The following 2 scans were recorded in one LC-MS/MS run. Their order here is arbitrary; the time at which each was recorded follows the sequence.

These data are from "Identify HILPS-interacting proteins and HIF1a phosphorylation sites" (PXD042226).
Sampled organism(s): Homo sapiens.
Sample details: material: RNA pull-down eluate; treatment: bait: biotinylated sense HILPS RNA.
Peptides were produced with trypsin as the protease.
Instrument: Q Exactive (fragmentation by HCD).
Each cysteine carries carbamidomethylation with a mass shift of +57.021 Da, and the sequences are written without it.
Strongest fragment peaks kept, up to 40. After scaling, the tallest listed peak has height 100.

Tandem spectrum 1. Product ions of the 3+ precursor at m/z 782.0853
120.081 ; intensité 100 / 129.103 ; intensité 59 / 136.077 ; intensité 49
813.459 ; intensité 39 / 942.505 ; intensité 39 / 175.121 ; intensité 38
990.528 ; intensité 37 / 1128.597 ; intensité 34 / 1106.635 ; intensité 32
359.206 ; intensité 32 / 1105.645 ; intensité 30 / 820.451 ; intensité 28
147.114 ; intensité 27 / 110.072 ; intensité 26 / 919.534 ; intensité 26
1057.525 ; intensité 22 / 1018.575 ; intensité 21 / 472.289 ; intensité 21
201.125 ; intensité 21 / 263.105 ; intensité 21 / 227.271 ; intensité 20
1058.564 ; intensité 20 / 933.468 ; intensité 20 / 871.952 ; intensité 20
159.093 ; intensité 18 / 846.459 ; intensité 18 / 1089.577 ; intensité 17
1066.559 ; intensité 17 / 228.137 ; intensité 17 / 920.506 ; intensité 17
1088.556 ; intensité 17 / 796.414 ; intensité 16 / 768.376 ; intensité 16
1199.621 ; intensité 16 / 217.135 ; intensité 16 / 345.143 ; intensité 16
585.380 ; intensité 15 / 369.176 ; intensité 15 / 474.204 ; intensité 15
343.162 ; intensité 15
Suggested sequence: FDVQLKDLEKWQ(deam)NNLLPSR [fairly high, 95%]
Peak labels: 120.08 immonium F; 159.09 immonium W; 175.12 y_1; 228.14 y_4-NH3^2; 263.11 b_2; 343.16 internal-DVQ; 359.21 y_3; 472.29 y_4; 585.38 y_5; 813.46 y_7; 846.46 b_7; 942.51 y_8; 1088.56 b_9; 1128.60 y_9; 1199.62 b_10-NH3
Retention time: 98.5 min

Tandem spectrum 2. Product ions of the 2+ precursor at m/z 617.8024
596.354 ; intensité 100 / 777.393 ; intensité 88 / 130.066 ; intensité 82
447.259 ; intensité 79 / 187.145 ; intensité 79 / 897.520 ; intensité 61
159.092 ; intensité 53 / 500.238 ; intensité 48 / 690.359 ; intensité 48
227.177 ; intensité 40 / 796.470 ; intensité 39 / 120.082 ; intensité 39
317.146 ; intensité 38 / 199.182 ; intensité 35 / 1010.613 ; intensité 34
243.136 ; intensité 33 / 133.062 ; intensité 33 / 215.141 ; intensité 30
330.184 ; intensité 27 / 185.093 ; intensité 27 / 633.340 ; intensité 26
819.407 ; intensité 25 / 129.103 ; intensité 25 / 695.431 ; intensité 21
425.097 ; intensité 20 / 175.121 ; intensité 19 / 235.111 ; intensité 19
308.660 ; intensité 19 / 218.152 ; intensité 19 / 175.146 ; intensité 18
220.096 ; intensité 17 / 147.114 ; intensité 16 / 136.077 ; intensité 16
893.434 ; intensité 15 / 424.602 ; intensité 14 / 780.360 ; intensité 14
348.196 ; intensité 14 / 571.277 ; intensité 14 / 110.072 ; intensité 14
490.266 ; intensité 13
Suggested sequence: FSIAPSSLDPSN [high, 99%]
Peak labels: 120.08 immonium F; 133.06 y_1; 220.10 y_2; 235.11 b_2; 317.15 y_3; 330.18 b_3-H2O; 348.20 b_3; 690.36 b_7
Retention time: 85.7 min